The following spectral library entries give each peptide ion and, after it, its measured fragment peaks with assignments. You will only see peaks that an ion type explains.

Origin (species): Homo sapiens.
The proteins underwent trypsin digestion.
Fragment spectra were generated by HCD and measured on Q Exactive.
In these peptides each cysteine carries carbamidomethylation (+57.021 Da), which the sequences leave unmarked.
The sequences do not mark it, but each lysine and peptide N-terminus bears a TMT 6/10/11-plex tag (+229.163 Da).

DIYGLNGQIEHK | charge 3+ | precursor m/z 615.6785
1090.57 0.125 b8
962.51 0.129 b7
905.49 0.134 b6
791.45 0.332 b5
763.45 0.127 a5
755.46 0.112 y4
678.37 0.711 b4
642.38 0.279 y3
624.37 0.138 y3-H2O
621.34 0.249 b3
610.01 0.034 precursor-NH3 3+
593.35 0.048 a3
513.33 0.446 y2
458.28 0.219 b2
430.29 0.118 a2
376.28 1.000 y1
345.20 0.281 b1
312.69 0.133 y3-H2O 2+
257.17 0.281 y2 2+
230.17 0.833 intact tag
186.09 0.040 internal GQ
172.07 0.095 internal NG
171.11 0.044 internal GL
136.08 0.164 imm(Y)
Certainty: 0.99

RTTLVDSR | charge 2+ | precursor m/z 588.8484
915.55 0.354 b6
898.52 0.132 b6-NH3
897.54 0.025 b6-H2O
800.52 0.026 b5
791.43 0.034 y7
783.49 0.052 b5-NH3
772.52 0.022 a5
684.42 0.049 b4-NH3
580.34 0.211 precursor-NH3 2+
579.84 0.061 precursor-H2O 2+
571.34 0.079 b3-NH3
458.28 0.100 b6 2+
400.76 0.015 b5 2+
387.70 0.011 y7-NH3 2+
386.27 0.053 b1
377.18 0.013 y3
262.15 1.000 y2
245.12 0.067 y2-NH3
244.14 0.023 y2-H2O
230.17 0.061 intact tag
175.12 0.138 y1
158.09 0.070 y1-NH3
Certainty: 0.85

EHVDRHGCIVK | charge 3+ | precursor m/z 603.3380
1060.54 0.030 b7
1003.52 0.089 b6
805.48 0.126 y5
748.46 0.091 y4
607.33 0.163 y8 2+
588.43 0.188 y3
475.34 0.580 y2
376.28 1.000 y1
359.21 0.046 b1
230.17 0.793 intact tag
133.04 0.048 imm(C(cam))
Certainty: 0.99

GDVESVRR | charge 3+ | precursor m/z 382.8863
646.36 0.025 y5
630.33 0.136 b4
629.34 0.156 y5-NH3
602.34 0.060 a4
517.32 0.061 y4
501.29 0.268 b3
500.29 0.253 y4-NH3
473.29 0.078 a3
413.26 0.097 y3-NH3
402.22 1.000 b2
376.88 0.028 precursor-H2O 3+
373.22 0.271 y6 2+
331.22 0.070 y2
323.69 0.026 y5 2+
314.19 0.092 y2-NH3
313.21 0.034 y2-H2O
287.19 0.061 b1
259.16 0.256 y4 2+
230.17 0.466 intact tag
229.12 0.033 internal VE
201.12 0.057 internal VE-CO
187.11 0.051 internal SV
175.12 0.609 y1
159.11 0.073 internal SV-CO
158.09 0.090 y1-NH3
Certainty: 0.99